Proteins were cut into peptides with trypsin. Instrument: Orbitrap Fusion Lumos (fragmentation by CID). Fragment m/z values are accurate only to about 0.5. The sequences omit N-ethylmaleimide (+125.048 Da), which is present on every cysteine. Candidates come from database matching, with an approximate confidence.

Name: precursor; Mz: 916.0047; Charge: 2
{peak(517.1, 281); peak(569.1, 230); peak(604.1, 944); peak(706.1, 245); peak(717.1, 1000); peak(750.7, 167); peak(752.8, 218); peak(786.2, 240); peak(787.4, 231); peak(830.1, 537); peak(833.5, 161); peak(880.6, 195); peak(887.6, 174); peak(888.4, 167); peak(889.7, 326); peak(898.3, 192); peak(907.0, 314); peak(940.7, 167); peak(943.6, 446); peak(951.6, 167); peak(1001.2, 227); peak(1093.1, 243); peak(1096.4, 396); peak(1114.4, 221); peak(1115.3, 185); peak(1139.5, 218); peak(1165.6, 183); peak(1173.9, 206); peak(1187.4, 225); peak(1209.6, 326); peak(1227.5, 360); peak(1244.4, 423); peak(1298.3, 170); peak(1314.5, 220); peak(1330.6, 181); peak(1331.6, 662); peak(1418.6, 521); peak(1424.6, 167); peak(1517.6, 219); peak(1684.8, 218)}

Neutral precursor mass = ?
Neutral mass: 1829.995 Da; formula: (m/z − 1.00728) × 2.

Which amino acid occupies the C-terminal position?
Lysine, K.

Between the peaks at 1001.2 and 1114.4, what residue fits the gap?
It works out to 113.2, which fits leucine or isoleucine (L/I) (residue mass 113.1).

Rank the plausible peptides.
ITVVSSGDELILSQIEK
ID confidence: confident

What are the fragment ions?
y6: 717.1
y5: 604.1
y12: 1331.6
y7: 830.1
y13: 1418.6
y8: 943.6
y11: 1244.4
b11-H2O: 1096.4
b12: 1227.5
b12-H2O: 1209.6
p-H2O++: 907.0
y4: 517.1
b6-H2O: 569.1
b10: 1001.2
y10: 1187.4
b11: 1114.4
b13: 1314.5
y14: 1517.6
b16: 1684.8
b11 iso1: 1115.3
b14-H2O: 1424.6

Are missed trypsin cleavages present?
No.

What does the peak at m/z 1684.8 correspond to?
For m/z 1684.8, the assignment is b16: the first 16 residues (ITVVSSGDELILSQIE), charge 1+.